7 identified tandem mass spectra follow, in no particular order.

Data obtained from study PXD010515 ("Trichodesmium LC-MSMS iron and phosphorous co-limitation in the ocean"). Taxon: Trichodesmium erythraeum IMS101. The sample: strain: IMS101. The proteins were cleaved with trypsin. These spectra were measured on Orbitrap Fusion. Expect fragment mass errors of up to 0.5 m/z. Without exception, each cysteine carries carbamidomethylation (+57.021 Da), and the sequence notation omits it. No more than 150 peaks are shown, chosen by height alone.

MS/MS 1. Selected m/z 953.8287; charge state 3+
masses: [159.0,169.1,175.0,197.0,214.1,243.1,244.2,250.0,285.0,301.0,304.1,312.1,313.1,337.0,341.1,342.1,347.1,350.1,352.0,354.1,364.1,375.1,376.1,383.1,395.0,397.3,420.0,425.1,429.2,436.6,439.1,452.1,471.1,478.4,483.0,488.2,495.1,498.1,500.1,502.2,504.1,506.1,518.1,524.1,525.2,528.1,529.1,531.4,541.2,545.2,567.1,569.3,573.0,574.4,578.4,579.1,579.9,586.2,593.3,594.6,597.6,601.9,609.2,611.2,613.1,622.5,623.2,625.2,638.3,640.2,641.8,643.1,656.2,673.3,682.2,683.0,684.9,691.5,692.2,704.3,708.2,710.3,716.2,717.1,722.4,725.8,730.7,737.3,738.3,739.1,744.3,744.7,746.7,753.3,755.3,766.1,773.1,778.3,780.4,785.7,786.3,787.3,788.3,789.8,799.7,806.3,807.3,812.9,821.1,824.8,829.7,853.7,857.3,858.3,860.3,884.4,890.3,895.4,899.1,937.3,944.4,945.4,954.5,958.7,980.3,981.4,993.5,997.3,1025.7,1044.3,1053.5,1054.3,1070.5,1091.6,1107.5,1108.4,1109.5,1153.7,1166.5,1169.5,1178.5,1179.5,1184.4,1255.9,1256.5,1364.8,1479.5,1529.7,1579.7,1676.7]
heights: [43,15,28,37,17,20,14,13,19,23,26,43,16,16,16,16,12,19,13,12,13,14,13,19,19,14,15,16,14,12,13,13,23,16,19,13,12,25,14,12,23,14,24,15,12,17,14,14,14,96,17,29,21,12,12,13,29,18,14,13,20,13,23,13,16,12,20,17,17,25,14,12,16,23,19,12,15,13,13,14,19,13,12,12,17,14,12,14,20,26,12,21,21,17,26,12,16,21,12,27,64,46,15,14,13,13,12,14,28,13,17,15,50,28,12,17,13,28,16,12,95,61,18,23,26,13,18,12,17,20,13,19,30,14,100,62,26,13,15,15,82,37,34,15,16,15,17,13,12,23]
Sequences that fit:
- VNSVNQLSDILPVDWAYSALQGLAER isolated at M+1, probability 0.99
Molecular formula: C127H200N34O41
Taxon: Trichodesmium erythraeum
Measured neutral mass: 2858.464 Da (M+1 peak)
Matched peaks: 159.0 = imm(W), 175.0 = y1, 197.0 = b2-NH3, 214.1 = b2, 301.0 = b3, 304.1 = y2, 375.1 = y3, 383.1 = b4-NH3, 488.2 = y4, 545.2 = y5, 625.2 = b6-NH3, 656.2 = y6-NH3, 673.3 = y6, 737.3 = b7-H2O, 738.3 = b7-NH3, 755.3 = b7, 786.3 = y7, 789.8 = y14^2, 857.3 = y8, 858.3 = y8+i, 944.4 = y9, 945.4 = y9+i, 1070.5 = b10, 1107.5 = y10, 1108.4 = y10+i, 1166.5 = b11-NH3, 1178.5 = y11, 1179.5 = y11+i, 1479.5 = y13

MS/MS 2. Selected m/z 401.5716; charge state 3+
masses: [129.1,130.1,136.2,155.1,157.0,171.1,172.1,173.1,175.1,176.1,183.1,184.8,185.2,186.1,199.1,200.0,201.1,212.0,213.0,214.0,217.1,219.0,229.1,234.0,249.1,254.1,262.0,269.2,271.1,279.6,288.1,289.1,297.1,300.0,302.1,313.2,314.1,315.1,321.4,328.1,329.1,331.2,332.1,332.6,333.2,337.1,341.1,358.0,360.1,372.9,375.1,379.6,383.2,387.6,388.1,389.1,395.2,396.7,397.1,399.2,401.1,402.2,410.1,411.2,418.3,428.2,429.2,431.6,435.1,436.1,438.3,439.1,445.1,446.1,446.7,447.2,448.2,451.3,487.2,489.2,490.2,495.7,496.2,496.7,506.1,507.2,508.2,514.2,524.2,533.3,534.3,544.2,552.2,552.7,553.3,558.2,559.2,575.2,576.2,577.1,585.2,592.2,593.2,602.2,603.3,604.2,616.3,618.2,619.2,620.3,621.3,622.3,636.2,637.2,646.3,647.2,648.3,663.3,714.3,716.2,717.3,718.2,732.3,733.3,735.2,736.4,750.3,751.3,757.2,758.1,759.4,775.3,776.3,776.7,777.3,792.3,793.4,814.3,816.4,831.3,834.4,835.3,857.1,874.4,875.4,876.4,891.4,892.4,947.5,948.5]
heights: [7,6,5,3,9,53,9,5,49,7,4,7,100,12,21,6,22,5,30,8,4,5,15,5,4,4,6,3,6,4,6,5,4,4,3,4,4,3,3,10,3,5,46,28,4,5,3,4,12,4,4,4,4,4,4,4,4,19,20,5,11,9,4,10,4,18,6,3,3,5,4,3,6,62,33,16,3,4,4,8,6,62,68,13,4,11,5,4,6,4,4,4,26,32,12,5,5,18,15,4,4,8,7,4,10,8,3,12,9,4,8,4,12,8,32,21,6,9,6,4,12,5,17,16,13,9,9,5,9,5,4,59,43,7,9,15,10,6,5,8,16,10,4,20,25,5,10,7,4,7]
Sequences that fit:
- VLVVEAFNRR, probability 0.99
Molecular formula: C54H91N17O14
Taxon: Trichodesmium erythraeum
Measured neutral mass: 1201.693 Da
Matched peaks: 175.1 = y1, 185.2 = a2, 213.0 = b2, 332.1 = y5^2, 397.1 = y6^2, 411.2 = b4, 446.1 = y7^2, 496.2 = y8^2, 552.7 = y9^2, 592.2 = y4, 663.3 = y5, 792.3 = y6, 891.4 = y7, 892.4 = y7+i

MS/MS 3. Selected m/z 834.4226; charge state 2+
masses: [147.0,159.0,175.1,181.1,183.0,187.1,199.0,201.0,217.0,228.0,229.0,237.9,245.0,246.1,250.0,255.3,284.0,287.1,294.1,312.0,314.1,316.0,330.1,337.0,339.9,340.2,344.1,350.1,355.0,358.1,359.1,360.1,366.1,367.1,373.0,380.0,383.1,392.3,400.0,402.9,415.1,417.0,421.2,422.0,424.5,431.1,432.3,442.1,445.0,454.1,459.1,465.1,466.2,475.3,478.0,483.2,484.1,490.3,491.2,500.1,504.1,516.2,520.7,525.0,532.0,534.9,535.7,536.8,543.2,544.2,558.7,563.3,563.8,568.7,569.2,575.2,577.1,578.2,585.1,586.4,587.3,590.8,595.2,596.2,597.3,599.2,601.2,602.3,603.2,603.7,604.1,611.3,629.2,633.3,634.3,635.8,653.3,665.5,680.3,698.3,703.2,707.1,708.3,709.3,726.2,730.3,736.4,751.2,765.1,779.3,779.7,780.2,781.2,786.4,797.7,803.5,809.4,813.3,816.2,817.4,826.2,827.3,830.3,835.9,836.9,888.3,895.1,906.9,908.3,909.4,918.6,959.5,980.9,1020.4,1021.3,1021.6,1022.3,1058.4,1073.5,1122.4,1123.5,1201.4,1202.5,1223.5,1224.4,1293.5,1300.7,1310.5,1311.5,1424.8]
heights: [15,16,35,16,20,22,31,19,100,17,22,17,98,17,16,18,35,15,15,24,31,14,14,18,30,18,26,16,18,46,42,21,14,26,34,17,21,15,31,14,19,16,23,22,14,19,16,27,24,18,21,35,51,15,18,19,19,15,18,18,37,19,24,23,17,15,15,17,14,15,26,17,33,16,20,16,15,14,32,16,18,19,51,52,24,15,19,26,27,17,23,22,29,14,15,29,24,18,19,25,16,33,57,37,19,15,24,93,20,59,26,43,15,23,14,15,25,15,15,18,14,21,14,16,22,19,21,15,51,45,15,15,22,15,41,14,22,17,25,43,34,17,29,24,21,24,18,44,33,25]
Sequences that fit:
- N[+0.9840]EISTTLEAIETFAK, probability 0.98
Molecular formula: C73H118N16O28
Taxon: Trichodesmium erythraeum
Measured neutral mass: 1666.831 Da
Matched peaks: 147.0 = y1, 201.0 = y2-NH3, 217.0 = a2, 228.0 = b2-NH3, 245.0 = b2, 330.1 = a3, 339.9 = b3-H2O, 358.1 = b3, 445.0 = b4, 466.2 = y4, 577.1 = y5-H2O, 595.2 = y5, 629.2 = b6-H2O, 708.3 = y6, 779.3 = y7, 908.3 = y8, 1021.3 = y9, 1122.4 = y10, 1123.5 = y10+i, 1202.5 = b11, 1223.5 = y11, 1224.4 = y11+i, 1293.5 = y12-NH3, 1310.5 = y12, 1311.5 = y12+i

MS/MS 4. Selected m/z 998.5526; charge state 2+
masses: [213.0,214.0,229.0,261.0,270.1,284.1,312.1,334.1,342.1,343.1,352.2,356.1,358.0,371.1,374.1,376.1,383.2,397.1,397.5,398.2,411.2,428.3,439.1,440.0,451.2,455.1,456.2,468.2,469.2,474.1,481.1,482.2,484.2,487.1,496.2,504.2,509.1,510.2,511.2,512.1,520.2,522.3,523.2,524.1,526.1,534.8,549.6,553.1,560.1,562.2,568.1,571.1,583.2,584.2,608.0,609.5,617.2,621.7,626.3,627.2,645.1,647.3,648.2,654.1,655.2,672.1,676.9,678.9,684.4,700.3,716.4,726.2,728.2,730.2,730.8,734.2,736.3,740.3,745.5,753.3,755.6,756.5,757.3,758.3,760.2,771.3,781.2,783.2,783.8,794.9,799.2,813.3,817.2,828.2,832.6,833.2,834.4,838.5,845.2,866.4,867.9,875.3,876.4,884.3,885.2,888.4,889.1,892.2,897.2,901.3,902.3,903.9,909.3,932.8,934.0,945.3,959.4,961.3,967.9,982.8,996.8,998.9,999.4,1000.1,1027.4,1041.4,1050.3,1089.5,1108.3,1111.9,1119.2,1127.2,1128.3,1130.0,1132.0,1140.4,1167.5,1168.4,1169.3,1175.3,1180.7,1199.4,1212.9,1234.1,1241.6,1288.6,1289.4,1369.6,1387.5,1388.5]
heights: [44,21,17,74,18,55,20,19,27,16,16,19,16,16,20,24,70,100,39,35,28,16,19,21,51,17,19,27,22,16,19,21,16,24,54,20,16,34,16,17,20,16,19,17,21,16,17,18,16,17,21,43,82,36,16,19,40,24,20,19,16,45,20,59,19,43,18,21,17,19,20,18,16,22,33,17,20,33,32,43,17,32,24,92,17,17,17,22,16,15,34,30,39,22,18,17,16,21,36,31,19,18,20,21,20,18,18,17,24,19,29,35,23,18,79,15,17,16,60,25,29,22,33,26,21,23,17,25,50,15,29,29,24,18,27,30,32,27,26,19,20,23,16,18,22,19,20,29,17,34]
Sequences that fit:
- LVVALLPDESAATVIQN[+0.9840]NK, probability 0.85
- LVVALLPDESAATVIQNN[+0.9840]K, probability 0.10
Molecular formula: C88H150N22O30
Taxon: Trichodesmium erythraeum
Measured neutral mass: 1995.091 Da
Matched peaks for the leading candidate: 213.0 = b2, 261.0 = y2, 284.1 = a3, 312.1 = b3, 358.0 = y3-H2O, 376.1 = y3, 383.2 = b4, 487.1 = y4-NH3, 496.2 = b5, 504.2 = y4, 617.2 = y5, 716.4 = y6, 817.2 = y7, 888.4 = y8, 959.4 = y9, 1387.5 = y13

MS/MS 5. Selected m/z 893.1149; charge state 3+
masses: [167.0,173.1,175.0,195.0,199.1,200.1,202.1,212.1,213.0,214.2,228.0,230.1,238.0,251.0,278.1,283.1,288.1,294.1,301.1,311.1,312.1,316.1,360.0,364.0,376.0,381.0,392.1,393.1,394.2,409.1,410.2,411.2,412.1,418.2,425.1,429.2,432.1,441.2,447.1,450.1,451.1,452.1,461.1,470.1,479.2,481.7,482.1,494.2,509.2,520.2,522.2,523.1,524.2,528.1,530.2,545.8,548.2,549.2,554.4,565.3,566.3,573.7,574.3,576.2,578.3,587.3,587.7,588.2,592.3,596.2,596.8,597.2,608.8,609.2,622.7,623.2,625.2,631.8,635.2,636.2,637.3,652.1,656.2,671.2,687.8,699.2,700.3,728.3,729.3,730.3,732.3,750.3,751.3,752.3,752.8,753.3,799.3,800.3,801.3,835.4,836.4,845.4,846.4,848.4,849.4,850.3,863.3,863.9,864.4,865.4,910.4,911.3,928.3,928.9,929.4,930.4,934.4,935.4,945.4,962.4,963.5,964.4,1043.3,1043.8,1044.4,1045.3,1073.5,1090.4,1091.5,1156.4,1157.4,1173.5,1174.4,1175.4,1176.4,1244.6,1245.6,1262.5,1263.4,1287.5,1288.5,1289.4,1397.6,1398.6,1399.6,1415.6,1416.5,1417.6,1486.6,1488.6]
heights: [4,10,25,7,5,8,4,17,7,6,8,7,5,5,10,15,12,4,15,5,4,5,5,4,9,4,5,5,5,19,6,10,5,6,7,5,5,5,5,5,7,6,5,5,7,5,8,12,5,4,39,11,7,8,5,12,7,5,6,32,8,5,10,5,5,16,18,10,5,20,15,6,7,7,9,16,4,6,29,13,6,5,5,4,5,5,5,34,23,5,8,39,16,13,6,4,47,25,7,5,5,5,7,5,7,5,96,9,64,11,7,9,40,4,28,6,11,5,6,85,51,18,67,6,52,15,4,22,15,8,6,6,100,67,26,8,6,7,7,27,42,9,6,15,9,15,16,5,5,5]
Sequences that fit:
- N[+0.9840]GVHIIDLVQTAQLMDEAYNYIR, probability 0.90
Molecular formula: C118H185N31O38S
Taxon: Trichodesmium erythraeum
Measured neutral mass: 2676.323 Da
Matched peaks: 173.1 = b2, 175.0 = y1, 283.1 = y4^2, 288.1 = y2, 409.1 = b4, 410.2 = b4+i, 451.1 = y3, 482.1 = b9^2, 494.2 = a5, 522.2 = b5, 523.1 = b5+i, 545.8 = b10^2, 548.2 = y4-NH3, 565.3 = y4, 566.3 = y4+i, 587.3 = b11-H2O^2, 596.2 = b11^2, 622.7 = b12-H2O^2, 631.8 = b12^2, 635.2 = b6, 636.2 = b6+i, 728.3 = y5, 750.3 = b7, 751.3 = b7+i, 799.3 = y6, 800.3 = y6+i, 845.4 = b8-H2O, 846.4 = b8-NH3, 863.3 = b8, 911.3 = y7-NH3, 928.3 = y7, 934.4 = a9, 945.4 = b9-NH3, 962.4 = b9, 963.5 = b9+i, 1043.3 = y8, 1073.5 = b10-NH3, 1090.4 = b10, 1091.5 = b10+i, 1156.4 = y9-H2O, 1173.5 = b11-H2O, 1174.4 = y9, 1175.4 = y9+i, 1262.5 = b12, 1287.5 = y10, 1398.6 = y11-NH3, 1399.6 = y11-NH3+i, 1415.6 = y11, 1416.5 = y11+i, 1486.6 = y12

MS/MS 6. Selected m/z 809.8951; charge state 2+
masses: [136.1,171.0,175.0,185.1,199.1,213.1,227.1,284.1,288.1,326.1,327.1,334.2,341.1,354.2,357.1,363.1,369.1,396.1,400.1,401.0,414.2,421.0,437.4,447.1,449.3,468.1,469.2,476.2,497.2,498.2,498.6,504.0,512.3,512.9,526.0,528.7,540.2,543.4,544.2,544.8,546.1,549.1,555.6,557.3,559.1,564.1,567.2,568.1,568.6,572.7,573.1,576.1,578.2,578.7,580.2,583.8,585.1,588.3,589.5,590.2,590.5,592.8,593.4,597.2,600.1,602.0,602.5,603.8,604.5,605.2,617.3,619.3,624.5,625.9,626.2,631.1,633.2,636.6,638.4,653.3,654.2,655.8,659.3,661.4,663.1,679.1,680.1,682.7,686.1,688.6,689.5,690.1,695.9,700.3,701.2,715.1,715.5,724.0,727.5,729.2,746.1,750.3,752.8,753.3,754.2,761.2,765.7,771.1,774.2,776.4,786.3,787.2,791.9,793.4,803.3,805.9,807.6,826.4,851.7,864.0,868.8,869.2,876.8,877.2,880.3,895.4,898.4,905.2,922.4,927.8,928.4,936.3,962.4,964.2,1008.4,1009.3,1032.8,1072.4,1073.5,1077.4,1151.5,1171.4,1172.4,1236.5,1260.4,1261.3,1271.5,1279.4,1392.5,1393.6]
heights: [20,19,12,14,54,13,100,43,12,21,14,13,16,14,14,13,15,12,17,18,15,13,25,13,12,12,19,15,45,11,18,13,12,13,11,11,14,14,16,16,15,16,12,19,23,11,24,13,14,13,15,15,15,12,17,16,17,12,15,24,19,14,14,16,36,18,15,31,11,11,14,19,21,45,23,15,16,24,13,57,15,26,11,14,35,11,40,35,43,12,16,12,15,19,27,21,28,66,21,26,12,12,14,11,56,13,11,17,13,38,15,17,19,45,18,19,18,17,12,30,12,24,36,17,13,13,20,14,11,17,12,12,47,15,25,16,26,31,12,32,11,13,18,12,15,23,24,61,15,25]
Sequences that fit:
- ILISDN[+0.9840]GEGENLSEK, probability 0.98
Molecular formula: C67H111N17O29
Taxon: Trichodesmium erythraeum
Measured neutral mass: 1617.776 Da
Matched peaks: 199.1 = a2, 227.1 = b2, 363.1 = y3, 476.2 = y4, 590.2 = y5, 776.4 = y7, 826.4 = b8-NH3, 962.4 = y9, 1077.4 = y10, 1279.4 = y12, 1392.5 = y13

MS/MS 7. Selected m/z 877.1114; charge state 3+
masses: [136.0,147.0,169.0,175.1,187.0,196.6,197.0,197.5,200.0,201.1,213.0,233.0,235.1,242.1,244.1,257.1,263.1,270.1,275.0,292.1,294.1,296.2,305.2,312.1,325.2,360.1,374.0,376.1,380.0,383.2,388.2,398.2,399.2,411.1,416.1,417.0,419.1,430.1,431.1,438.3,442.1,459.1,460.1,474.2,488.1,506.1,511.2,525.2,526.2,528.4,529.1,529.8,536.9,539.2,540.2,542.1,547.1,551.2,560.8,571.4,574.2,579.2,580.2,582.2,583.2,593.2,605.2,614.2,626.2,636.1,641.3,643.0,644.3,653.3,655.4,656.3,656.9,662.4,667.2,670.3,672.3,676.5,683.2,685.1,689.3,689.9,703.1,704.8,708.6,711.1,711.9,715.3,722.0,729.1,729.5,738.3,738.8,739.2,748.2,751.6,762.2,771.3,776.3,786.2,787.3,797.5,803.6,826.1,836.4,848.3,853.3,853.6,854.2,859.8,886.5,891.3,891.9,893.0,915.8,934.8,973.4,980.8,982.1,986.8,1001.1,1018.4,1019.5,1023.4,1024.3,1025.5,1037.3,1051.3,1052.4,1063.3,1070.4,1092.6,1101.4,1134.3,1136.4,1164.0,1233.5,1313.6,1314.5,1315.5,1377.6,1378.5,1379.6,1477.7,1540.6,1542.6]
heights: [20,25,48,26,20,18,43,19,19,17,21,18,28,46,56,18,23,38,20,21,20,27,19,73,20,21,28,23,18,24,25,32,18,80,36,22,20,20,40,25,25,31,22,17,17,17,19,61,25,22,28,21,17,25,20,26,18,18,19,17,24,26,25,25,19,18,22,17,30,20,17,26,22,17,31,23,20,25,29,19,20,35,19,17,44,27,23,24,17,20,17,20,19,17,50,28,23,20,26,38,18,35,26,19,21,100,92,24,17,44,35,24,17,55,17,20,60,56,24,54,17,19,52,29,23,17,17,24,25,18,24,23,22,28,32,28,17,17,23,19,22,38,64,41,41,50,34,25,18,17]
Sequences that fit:
- SSLQYVDPVVYPDM[+15.9949]GIWHPLAPK isolated at M+1, probability 0.90
Molecular formula: C123H182N28O34S
Taxon: Trichodesmium erythraeum
Measured neutral mass: 2628.312 Da (M+1 peak)
Matched peaks: 136.0 = imm(Y), 147.0 = y1, 175.1 = b2, 244.1 = y2, 416.1 = b4, 525.2 = y5, 526.2 = y5+i, 579.2 = b5, 626.2 = b11^2, 644.3 = y6-H2O, 662.4 = y6, 689.3 = y12^2, 771.3 = y13^2, 776.3 = b7-NH3, 848.3 = y7, 1018.4 = y9, 1377.6 = y12, 1540.6 = y13